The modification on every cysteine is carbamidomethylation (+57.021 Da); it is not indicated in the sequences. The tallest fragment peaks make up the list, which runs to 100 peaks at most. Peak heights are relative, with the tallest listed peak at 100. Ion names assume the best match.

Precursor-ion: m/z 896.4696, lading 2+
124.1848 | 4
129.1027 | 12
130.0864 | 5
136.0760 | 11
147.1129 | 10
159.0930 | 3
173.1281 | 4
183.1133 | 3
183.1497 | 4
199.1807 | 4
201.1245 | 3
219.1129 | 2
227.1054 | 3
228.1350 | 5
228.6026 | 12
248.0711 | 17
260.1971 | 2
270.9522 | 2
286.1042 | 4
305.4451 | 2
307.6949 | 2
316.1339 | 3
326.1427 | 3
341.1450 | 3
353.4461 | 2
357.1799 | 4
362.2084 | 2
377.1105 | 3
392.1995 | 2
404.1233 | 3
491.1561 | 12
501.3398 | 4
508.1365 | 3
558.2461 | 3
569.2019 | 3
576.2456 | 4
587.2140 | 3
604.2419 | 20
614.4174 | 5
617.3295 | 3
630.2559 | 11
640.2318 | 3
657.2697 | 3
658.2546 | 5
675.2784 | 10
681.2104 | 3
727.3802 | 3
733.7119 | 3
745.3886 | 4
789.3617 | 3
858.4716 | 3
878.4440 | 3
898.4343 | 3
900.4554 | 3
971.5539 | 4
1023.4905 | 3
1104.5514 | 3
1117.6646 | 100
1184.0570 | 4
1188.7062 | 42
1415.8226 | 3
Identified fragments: {"y1": 147.1129, "y2": 260.1971, "y4": 501.3398, "y5": 614.4174, "y10": 1117.6646, "y11": 1188.7062, "y13": 1415.8226, "b2": 248.0711, "b3": 377.1105, "b4": 491.1561, "b5": 604.2419, "b6": 675.2784, "y1-H2O": 129.1027, "y1-NH3": 130.0864, "b5-NH3": 587.2140, "b6-H2O": 657.2697, "b6-NH3": 658.2546, "a5": 576.2456, "internal-NL": 228.1350, "internal-ENL": 357.1799, "internal-CEN": 404.1233, "internal-PFSTAL": 617.3295}
Sequence: SCENLAPFSTALQLLK - confident, 99%
Modified residues: only the fixed ones
Formula: C79H130N20O25S
Theoretical neutral mass: 1790.9237 Da
Error: +0.5 ppm
Species: Mus musculus
Observed mass: 1790.925 Da
Residues the ladder does not order: S1-C2, P7-A11, Q13-L14

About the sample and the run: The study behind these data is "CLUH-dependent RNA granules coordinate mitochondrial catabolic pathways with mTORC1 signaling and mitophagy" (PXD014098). In terms of species, the sample is from Mus musculus. The sample: material: primary hepatocytes; genotype: liver-specific Cluh knockout. Enzyme: trypsin. Fragment spectra were generated by HCD and measured on Q Exactive.